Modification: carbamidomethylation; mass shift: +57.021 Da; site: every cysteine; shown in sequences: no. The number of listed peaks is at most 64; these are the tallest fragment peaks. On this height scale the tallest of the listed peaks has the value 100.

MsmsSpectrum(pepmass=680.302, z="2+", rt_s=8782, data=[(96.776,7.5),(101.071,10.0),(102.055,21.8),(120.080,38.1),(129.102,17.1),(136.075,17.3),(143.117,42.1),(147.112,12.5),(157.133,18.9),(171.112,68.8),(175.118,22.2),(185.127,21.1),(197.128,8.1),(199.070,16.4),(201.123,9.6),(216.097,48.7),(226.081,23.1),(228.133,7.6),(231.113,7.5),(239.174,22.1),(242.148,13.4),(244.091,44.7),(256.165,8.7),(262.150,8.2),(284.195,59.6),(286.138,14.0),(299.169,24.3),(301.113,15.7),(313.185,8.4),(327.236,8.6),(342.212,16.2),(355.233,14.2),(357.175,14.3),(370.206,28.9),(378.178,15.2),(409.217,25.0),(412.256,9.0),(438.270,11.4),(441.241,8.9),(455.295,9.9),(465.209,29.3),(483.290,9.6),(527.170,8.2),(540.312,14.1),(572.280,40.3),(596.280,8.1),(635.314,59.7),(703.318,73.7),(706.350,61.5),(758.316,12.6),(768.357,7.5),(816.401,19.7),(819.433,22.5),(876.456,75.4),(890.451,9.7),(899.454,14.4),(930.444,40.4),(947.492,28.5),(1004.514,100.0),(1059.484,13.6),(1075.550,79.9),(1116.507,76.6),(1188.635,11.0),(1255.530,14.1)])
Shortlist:
  NEGENIM[Oxidation]YFAR (0.50)
  NEGENLM[Oxidation]YFAR (0.50)
These differ only by I and L, which have the same mass.
Peak annotations for the leading candidate: 175.118 y1 | 703.318 y5 | 816.401 y6 | 930.444 y7 | 1059.484 y8 | 1116.507 y9 | 244.091 b2 | 301.113 b3 | 226.081 b2-H2O | 527.170 b5-NH3 | 216.097 a2 | 357.175 int. ENI | 102.055 imm E | 120.080 imm F | 136.075 imm Y

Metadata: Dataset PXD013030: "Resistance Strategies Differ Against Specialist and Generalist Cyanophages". Protease for the digest: trypsin. Spectra from Q Exactive, fragmentation method HCD.